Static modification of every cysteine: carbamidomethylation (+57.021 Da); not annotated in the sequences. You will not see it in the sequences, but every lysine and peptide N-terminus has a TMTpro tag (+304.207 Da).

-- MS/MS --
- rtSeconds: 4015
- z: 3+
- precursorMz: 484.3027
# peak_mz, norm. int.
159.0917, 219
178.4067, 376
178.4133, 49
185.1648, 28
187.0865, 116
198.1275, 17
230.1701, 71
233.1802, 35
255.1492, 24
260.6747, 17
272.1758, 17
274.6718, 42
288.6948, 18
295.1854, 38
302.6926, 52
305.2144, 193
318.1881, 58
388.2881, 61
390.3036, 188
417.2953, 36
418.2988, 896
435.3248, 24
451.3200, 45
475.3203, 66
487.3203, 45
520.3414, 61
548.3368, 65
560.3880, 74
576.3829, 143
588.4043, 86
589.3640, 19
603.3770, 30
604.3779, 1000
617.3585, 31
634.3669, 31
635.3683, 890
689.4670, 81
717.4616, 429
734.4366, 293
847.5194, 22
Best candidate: IWLVDS[Dehydrated]K
Conf.: medium, 75%
Not ruled out: IWLVD[Dehydrated]SK [very low, 10%]
Protein: NADP-dependent malic enzyme (ME1, P48163)
Location: 331-337
Taxon: Homo sapiens
What each peak is for the first candidate: b2 (604.3779), b1 (418.2988), y3 (635.3683), b3 (717.4616), y4 (734.4366), immonium W (159.0917), intact tag (305.2144), a1 (390.3036), a2 (576.3829), a3 (689.4670), y2 (520.3414), y3(2+) (318.1881), y1 (451.3200), y3-18 (617.3585), y5 (847.5194), y2(2+) (260.6747)

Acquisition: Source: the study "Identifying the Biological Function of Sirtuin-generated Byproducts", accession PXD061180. Organism of origin: Homo sapiens. Sample conditions: strain: HCT116; material: cell lysate; extract: soluble fraction after 48-58 °C heat gradient; multiplexed treatments: water control, O-acetyl-ADP-ribose, ADP-ribose, nicotinamide, NAD, AMP (1 mM each). Proteins were cut into peptides with trypsin. Instrument: Orbitrap Fusion Lumos; fragmentation: HCD.